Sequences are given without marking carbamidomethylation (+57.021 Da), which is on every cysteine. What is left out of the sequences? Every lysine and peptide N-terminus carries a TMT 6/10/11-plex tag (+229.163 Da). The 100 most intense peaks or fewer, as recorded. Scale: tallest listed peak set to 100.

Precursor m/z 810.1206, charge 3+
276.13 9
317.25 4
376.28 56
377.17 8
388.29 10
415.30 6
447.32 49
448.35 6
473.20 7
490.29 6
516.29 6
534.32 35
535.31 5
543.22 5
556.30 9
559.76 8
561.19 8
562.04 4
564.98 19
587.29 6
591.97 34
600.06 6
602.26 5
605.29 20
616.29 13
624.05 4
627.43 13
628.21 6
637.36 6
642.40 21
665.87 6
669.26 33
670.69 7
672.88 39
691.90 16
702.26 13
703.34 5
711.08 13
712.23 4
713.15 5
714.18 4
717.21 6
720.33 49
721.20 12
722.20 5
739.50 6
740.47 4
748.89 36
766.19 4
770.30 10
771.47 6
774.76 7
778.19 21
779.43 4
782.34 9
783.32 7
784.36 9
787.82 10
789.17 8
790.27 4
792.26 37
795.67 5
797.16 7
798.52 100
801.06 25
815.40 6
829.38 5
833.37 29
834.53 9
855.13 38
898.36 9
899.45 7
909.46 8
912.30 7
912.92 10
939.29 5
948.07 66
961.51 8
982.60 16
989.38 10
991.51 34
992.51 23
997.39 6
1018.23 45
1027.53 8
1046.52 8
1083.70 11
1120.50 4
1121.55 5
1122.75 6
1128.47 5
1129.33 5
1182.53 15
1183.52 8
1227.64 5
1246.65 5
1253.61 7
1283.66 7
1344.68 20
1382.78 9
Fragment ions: 376.28 -> y1, 447.32 -> y2, 534.32 -> y3, 605.29 -> y4, 720.33 -> y5, 833.37 -> y6, 989.38 -> y8, 1046.52 -> y9, 1246.65 -> y11, 624.05 -> y11++, 317.25 -> b1, 388.29 -> b2, 556.30 -> b4, 669.26 -> b5, 770.30 -> b6, 898.36 -> b7, 1083.70 -> b9, 1182.53 -> b10, 591.97 -> b10++, 1253.61 -> b11, 627.43 -> b11++, 1382.78 -> b12, 691.90 -> b12++, 748.89 -> b14++, 798.52 -> b15++, 855.13 -> b16++, 912.92 -> b17++, 948.07 -> b18++, 991.51 -> b19++, 1027.53 -> b20++, 516.29 -> y3-H2O, 587.29 -> y4-H2O, 702.26 -> y5-H2O, 815.40 -> y6-H2O, 982.60 -> b19-H2O++, 1018.23 -> b20-H2O++, 377.17 -> y1 iso1, 448.35 -> y2 iso1, 535.31 -> y3 iso1, 721.20 -> y5 iso1, 771.47 -> b6 iso1, 834.53 -> y6 iso1, 899.45 -> b7 iso1, 1183.52 -> b10 iso1
Top candidate: SAPAITQGQVAEGGVLDASAK (99%)
Mods: only the fixed ones | Share of listed intensity explained: 64% | Protein match: Protein 4.1 (EPB41, P11171) | Location: 560-580 | Termini: one end was not made by the enzyme | Order taken from the database: P3-A4, G8-Q9

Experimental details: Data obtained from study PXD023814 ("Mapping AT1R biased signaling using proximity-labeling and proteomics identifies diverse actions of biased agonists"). Material from Homo sapiens was analysed. Conditions of this sample: material: cells (streptavidin-enriched proximity-labeled proteins); genotype: doxycycline-inducible AT1R-APEX overexpression; extract: biotin-streptavidin enrichment; method: TMT multiplexed labeling, Orbitrap. The peptides come from proteins digested with trypsin. Fragmentation: CID. Fragment tolerance: 0.5 m/z.